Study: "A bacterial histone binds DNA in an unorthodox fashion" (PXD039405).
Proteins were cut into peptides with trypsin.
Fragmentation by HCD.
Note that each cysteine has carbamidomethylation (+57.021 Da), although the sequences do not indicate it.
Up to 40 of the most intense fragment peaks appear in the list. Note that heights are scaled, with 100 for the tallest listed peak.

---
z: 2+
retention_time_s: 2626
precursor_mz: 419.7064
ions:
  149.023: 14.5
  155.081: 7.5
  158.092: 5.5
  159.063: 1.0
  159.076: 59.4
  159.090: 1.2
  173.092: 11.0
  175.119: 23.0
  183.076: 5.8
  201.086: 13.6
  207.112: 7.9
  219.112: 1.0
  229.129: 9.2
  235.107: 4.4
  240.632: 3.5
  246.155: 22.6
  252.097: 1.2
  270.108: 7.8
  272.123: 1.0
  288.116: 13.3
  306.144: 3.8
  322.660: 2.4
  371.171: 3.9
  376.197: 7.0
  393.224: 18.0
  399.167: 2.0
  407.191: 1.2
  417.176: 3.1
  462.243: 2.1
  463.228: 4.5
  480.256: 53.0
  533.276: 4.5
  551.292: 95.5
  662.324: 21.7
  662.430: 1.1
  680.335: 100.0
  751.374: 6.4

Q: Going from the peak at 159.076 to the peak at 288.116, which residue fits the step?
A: The residue matching the gap of 129.040 is glutamate (E), residue mass 129.043.

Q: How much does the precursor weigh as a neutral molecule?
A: 837.398 Da, the result of (m/z minus 1.00728) times 2.

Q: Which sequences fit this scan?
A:
1) SAEASFAR (prob. 0.99)

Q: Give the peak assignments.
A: 175.119 y(1); 246.155 y(2); 393.224 y(3); 480.256 y(4); 240.632 y(4)++; 551.292 y(5); 680.335 y(6); 751.374 y(7); 159.076 b(2); 288.116 b(3); 158.092 y(1)-NH3; 229.129 y(2)-NH3; 462.243 y(4)-H2O; 463.228 y(4)-NH3; 533.276 y(5)-H2O; 662.324 y(6)-H2O; 270.108 b(3)-H2O; 173.092 int. AE-CO; 183.076 int. AE-H2O; 201.086 int. AE; 207.112 int. SF-CO; 219.112 int. FA; 235.107 int. SF; 272.123 int. AEA; 306.144 int. ASF

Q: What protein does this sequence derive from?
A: Putative methyl accepting chemotaxis protein (Bd1340, Q6MNB9, Bdellovibrio bacteriovorus), residues 178 to 185.

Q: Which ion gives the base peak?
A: You are looking at y(6) at m/z 680.335, which corresponds to the last 6 residues (EASFAR), charge 1+.